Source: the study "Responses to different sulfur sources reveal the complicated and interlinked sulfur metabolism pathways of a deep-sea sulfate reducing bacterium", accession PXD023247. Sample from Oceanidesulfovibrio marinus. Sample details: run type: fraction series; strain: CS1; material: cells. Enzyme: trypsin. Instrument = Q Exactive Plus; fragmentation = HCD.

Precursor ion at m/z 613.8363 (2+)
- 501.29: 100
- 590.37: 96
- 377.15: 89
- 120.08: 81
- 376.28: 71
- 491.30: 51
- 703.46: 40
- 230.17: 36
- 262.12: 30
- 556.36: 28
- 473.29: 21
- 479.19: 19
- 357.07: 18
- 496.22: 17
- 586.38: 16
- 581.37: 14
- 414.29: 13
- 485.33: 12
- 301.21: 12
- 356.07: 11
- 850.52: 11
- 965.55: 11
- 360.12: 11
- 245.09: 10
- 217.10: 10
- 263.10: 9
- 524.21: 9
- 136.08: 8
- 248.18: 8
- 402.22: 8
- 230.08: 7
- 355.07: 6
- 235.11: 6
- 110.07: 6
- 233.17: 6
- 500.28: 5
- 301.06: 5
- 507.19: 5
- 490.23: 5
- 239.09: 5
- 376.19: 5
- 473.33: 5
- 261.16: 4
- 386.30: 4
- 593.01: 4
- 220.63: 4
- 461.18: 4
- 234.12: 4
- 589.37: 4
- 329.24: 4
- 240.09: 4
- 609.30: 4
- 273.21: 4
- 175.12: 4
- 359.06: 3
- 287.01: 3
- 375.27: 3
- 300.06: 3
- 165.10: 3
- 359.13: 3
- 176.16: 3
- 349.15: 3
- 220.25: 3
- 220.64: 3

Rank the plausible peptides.
FNDFIVDK(tmt)
Certainty: high, 99%
Alternative assignments: n/a

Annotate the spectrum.
120.08 → imm. F
230.08 → int(ND)
230.17 → intact tag
233.17 → int(FI-CO)
234.12 → a2
235.11 → int(DF-CO)
245.09 → b2-NH3
261.16 → int(FI)
262.12 → b2
263.10 → int(DF)
349.15 → a3
359.13 → b3-H2O
360.12 → b3-NH3
376.19 → int(DFI)
376.28 → y1
377.15 → b3
473.29 → y2-H2O
490.23 → int(NDFI)
491.30 → y2
496.22 → a4
507.19 → b4-NH3
524.21 → b4
590.37 → y3
703.46 → y4
850.52 → y5
965.55 → y6

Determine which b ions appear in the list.
b2, b3 and b4.

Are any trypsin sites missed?
Zero.